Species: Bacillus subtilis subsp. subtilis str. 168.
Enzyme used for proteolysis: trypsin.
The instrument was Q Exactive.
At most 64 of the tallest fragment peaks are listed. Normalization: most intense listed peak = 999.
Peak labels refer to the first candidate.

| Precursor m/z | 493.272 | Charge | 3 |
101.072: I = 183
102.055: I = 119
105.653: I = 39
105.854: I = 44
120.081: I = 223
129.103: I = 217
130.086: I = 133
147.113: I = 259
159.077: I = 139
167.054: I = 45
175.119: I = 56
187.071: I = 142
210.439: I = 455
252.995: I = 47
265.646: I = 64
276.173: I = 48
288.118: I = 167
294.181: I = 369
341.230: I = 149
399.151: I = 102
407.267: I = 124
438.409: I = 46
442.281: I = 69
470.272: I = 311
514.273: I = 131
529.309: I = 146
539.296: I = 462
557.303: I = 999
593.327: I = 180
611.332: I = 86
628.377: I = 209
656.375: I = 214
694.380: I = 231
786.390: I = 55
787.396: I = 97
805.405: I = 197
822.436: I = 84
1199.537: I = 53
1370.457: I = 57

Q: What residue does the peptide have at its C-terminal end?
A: Residue: lysine (K).

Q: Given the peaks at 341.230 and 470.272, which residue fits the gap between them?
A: The gap is 129.042, which matches glutamate (E), residue mass 129.043.

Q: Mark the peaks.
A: 557.303 [b5] | 539.296 [b5-H2O] | 294.181 [y2] | 470.272 [b4] | 147.113 [y1] | 694.380 [y6] | 120.081 [F immonium] | 129.103 [y1-H2O] | 656.375 [b6] | 628.377 [a6] | 805.405 [y7-NH3] | 101.072 [Q immonium] | 593.327 [y5] | 288.118 [internal AES] | 341.230 [b3] | 529.309 [a5] | 187.071 [internal GE] | 159.077 [internal TG] | 130.086 [y1-NH3] | 407.267 [y3] | 102.055 [E immonium] | 822.436 [y7] | 276.173 [y2-H2O]

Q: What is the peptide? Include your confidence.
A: {"RLAESVQTGEIFK": "almost certain"}

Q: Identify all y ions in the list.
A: y1, y2, y3, y5, y6 and y7.